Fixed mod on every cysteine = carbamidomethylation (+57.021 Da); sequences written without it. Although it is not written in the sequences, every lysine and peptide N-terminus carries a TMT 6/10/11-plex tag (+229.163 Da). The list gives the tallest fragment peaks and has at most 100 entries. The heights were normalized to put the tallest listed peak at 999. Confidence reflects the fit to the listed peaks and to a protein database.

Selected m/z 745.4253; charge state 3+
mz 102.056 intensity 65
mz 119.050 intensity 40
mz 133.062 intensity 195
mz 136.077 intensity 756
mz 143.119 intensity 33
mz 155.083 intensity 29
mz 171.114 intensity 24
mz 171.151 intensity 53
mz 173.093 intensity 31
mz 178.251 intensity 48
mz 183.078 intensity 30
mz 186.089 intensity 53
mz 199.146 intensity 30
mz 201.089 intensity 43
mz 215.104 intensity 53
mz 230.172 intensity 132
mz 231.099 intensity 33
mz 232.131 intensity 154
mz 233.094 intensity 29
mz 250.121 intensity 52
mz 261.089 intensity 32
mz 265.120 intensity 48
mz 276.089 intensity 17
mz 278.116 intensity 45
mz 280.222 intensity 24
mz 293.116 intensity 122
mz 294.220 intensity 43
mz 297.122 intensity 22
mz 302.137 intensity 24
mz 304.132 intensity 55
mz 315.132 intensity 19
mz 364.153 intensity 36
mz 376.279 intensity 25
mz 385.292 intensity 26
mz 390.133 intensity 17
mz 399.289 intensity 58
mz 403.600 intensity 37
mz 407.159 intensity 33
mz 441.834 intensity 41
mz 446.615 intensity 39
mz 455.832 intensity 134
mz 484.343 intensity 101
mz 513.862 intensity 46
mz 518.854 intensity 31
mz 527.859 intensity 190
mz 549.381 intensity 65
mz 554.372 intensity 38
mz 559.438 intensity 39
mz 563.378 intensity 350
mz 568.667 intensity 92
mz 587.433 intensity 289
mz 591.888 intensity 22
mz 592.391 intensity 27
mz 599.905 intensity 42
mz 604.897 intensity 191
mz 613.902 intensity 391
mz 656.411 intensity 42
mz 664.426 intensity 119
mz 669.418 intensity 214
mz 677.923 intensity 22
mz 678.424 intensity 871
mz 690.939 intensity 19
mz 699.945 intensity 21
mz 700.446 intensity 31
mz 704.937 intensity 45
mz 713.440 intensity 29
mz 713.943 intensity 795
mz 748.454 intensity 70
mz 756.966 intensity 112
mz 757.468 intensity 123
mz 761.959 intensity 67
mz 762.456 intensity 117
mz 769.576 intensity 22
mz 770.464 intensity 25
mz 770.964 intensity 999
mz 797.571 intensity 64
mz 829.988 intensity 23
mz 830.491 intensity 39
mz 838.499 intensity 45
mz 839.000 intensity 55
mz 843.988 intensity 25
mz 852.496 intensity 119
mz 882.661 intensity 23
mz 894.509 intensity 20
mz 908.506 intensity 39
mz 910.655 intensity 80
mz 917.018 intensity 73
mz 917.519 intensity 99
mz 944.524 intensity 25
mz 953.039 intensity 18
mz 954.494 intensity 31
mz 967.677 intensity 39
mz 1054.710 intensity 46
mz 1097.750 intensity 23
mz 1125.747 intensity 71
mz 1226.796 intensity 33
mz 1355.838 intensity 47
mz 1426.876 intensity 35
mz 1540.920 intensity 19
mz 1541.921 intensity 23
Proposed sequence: KPLIGSATEANYEAVVN (secure, 99%)
Modified residues: only the fixed ones
Mass error: +8.1 ppm
Intensity explained: 83%
Bonds covered: 14 of 16
Organism: Desulfitobacterium hafniense
Peptide ends: one end was not made by the enzyme
Order taken from the database: P2-L3, A14-V15
Annotation:
102.056	imm. E
133.062	y_1
136.077	imm. Y
143.119	IG-CO internal
155.083	AT-H2O internal
171.114	IG internal
171.151	VV-CO internal
173.093	AT internal
183.078	EA-H2O internal
186.089	AN internal
199.146	VV internal
201.089	EA internal
215.104	y_2-NH3
230.172	intact tag
231.099	TE internal
232.131	y_2
250.121	NY-CO internal
265.120	YE-CO internal
278.116	NY internal
293.116	YE internal
294.220	b_1++
297.122	EAN-H2O internal
302.137	ATE internal
315.132	EAN internal
364.153	YEA internal
399.289	b_3++
407.159	NYE internal
455.832	b_4++
484.343	b_5++
518.854	b_6-H2O++
527.859	b_6++
554.372	b_7-H2O++
559.438	a_1
563.378	b_7++
587.433	b_1
604.897	b_8-H2O++
613.902	b_8++
669.418	b_9-H2O++
678.424	b_9++
704.937	b_10-H2O++
713.943	b_10++
761.959	b_11-H2O++
762.456	b_11-NH3++
769.576	a_3
770.964	b_11++
797.571	b_3
843.988	b_12-NH3++
852.496	b_12++
882.661	a_4
908.506	b_13-NH3++
910.655	b_4
917.018	b_13++
917.519	b_13++ isotope
967.677	b_5
1054.710	b_6
1097.750	a_7
1125.747	b_7
1226.796	b_8
1355.838	b_9
1426.876	b_10
1540.920	b_11
1541.921	b_11 isotope

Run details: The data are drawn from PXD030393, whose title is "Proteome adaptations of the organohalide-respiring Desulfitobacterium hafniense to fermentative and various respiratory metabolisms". organism=Desulfitobacterium hafniense DCB-2. Experimental condition: strain: DCB-2; material: cells; extract: OFF-Gel peptide fraction; fraction: 02. Protein digestion was performed with trypsin. Spectra were recorded on Orbitrap Fusion Lumos using HCD fragmentation.